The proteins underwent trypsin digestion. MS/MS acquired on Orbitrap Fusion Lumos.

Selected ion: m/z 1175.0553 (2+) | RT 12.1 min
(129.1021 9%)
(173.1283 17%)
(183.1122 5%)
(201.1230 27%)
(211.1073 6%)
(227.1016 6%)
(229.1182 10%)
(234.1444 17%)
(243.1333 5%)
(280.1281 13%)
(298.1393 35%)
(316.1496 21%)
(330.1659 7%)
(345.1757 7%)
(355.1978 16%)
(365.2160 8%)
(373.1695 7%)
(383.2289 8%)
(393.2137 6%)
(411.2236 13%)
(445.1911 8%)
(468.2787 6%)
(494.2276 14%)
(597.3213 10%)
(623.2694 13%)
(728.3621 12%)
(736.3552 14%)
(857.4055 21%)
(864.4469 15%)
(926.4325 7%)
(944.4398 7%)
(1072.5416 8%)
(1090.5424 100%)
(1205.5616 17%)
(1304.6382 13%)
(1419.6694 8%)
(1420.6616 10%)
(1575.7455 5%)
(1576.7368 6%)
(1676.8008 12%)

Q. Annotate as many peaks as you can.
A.
234.1444: y2
494.2276: y4
623.2694: y5
736.3552: y6
864.4469: y7
1090.5424: y9
1205.5616: y10
1304.6382: y11
1419.6694: y12
1575.7455: y14
1676.8008: y15
229.1182: b2
316.1496: b3
129.1021: y1-H2O
345.1757: y3-H2O
1072.5416: y9-H2O
211.1073: b2-H2O
298.1393: b3-H2O
411.2236: b4-H2O
201.1230: a2
227.1016: int. PE
243.1333: int. IE
330.1659: int. SIE
355.1978: int. PEK
373.1695: int. DTGV
445.1911: int. SIED
468.2787: int. PEKL
597.3213: int. PEKLE
728.3621: int. PEKLEM
1420.6616: y12+i
1576.7368: y14+i

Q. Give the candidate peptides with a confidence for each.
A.
* EVSIEDTGVDVDPEKLEMESK	secure

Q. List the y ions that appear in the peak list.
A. y2, y4, y5, y6, y7, y9, y10, y11, y12, y14 and y15.

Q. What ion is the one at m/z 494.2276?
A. It is y4 at m/z 494.2276: the last 4 residues (MESK), charge 1+.

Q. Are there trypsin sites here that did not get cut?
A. n = 1; after K15.